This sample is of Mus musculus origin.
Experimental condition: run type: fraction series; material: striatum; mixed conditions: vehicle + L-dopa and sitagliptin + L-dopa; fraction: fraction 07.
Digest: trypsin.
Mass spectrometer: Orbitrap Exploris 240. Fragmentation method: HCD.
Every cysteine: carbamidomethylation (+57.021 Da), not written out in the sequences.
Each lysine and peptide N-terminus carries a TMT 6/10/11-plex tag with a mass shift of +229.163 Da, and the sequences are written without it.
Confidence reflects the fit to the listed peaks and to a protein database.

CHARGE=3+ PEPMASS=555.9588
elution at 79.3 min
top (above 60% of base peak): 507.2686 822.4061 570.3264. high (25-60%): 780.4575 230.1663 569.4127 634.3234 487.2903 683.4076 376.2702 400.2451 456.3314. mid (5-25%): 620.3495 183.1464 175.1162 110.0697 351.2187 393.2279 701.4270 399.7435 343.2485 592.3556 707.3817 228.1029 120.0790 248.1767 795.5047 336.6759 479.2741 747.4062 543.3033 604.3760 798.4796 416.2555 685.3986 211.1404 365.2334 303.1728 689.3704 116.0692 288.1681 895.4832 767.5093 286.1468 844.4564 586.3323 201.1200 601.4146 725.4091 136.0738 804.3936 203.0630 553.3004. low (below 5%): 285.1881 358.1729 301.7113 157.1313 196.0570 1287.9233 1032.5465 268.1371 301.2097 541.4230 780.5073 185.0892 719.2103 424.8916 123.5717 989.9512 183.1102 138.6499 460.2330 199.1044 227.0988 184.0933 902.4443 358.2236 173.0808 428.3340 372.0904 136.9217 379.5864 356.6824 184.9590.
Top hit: YNISDPLM(ox)ALQR
Posterior probability: 99%
Next best: n/a
Calculated monoisotopic mass: 1664.8759 Da; Error: -12.8 ppm; Protein match: CTTNBP2 N-terminal-like protein (Cttnbp2nl, Q99LJ0); Position in protein: 48-59; Neutral mass: 1664.855 Da; Stretches of unproven order: none
Assigned peaks: 175.1162 [y1] | 303.1728 [y2] | 416.2555 [y3] | 487.2903 [y4] | 634.3234 [y5] | 747.4062 [y6] | 844.4564 [y7] | 393.2279 [b1] | 507.2686 [b2] | 620.3495 [b3] | 707.3817 [b4] | 822.4061 [b5] | 1032.5465 [b7] | 286.1468 [y2-NH3] | 570.3264 [y5-CH4SO] | 683.4076 [y6-CH4SO] | 780.4575 [y7-CH4SO] | 895.4832 [y8-CH4SO] | 689.3704 [b4-H2O] | 804.3936 [b5-H2O] | 365.2334 [a1] | 479.2741 [a2] | 592.3556 [a3] | 358.1729 [int(PLM(ox))] | 136.0738 [imm(Y)] | 230.1663 [tag ion]